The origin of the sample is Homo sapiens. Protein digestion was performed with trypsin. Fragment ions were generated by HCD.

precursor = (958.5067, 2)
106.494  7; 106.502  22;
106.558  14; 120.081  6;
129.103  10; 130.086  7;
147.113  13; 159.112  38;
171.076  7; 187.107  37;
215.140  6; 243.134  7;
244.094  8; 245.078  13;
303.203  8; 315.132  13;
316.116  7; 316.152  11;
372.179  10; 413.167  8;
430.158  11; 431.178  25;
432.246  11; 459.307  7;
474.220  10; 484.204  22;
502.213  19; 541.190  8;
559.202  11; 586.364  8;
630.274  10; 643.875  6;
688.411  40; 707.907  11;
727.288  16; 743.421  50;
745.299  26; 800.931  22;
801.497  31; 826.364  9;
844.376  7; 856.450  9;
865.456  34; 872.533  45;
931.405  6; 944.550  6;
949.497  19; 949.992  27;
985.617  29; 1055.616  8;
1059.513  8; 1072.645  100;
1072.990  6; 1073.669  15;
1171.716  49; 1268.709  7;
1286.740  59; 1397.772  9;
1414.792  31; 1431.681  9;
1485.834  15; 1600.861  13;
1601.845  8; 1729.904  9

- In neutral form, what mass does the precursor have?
  1914.999 Da = 2 × (m/z − 1.00728).

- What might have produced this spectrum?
  - SVEDAQDVSLALTQRGVK [99%]

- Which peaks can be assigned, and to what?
  y1-H2O+ at 129.103; y1-NH3+ at 130.086; y1+ at 147.113; a2+ at 159.112; b2+ at 187.107; internal-LT at 215.140; internal-QD at 244.094; internal-ED at 245.078; y3+ at 303.203; internal-DAQ at 315.132; internal-EDA at 316.116; b3+ at 316.152; b4-H2O+ at 413.167; internal-DAQD at 430.158; b4+ at 431.178; y4+ at 459.307; a5+ at 474.220; b5-H2O+ at 484.204; b5+ at 502.213; y11++ at 586.364; b6+ at 630.274; y12++ at 643.875; y6+ at 688.411; y13++ at 707.907; b7-H2O+ at 727.288; y14++ at 743.421; b7+ at 745.299; y15++ at 800.931; y7+ at 801.497; b8-H2O+ at 826.364; b8+ at 844.376; y16-H2O++ at 856.450; y16++ at 865.456; y8+ at 872.533; b9+ at 931.405; prec-H2O++ at 949.497; prec-NH3++ at 949.992; y9+ at 985.617; y10-NH3+ at 1055.616; y10+ at 1072.645; y11+ at 1171.716; y12-H2O+ at 1268.709; y12+ at 1286.740; y13-NH3+ at 1397.772; y13+ at 1414.792; y14+ at 1485.834; y15+ at 1600.861; y16+ at 1729.904